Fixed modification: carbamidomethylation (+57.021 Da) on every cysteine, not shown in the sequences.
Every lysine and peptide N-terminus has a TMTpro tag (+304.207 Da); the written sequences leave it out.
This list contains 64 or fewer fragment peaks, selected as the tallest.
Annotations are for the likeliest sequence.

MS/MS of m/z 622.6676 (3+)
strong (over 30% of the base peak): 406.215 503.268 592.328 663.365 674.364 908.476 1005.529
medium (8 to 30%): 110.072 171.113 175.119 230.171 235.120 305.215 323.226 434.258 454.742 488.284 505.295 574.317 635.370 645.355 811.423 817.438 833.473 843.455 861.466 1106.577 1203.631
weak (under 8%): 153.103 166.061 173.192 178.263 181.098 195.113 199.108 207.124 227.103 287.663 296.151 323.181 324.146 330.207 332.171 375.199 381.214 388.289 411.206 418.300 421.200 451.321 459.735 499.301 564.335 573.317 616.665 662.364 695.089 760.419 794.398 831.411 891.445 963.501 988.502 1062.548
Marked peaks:
175.119: y1
375.199: y3
488.284: y4
674.364: y5
811.423: y6
406.215: y6^2
908.476: y7
454.742: y7^2
1005.529: y8
503.268: y8^2
1106.577: y9
1203.631: y10
434.258: b1
505.295: b2
592.328: b3
663.365: b4
760.419: b5
861.466: b6
794.398: y6-NH3
891.445: y7-NH3
988.502: y8-NH3
574.317: b3-H2O
645.355: b4-H2O
843.455: b6-H2O
564.335: a3
635.370: a4
833.473: a6
616.665: p-H2O^3
171.113: internal PT-CO
181.098: internal PT-H2O
195.113: internal PP
199.108: internal PT
207.124: internal PH-CO
235.120: internal PH
296.151: internal HW-CO
324.146: internal HW
332.171: internal PPH
421.200: internal PHW
110.072: immonium H
305.215: intact tag
Top hit: EASAPTPPHWLAER
Estimated confidence: 99%
Modified residues: only the fixed ones
Calculated monoisotopic mass: 1864.9756 Da
Error: +2.9 ppm
Backbone bonds with an ion: 12 of 13
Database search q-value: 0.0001
From protein: Threonine--tRNA ligase, mitochondrial (Tars2, Q3UQ84)

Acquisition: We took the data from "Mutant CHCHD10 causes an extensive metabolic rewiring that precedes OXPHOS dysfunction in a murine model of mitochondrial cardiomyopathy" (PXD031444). Sample origin: Mus musculus. Sample conditions: material: heart. Protease used: trypsin. Fragmentation: HCD; instrument: Orbitrap Fusion Lumos.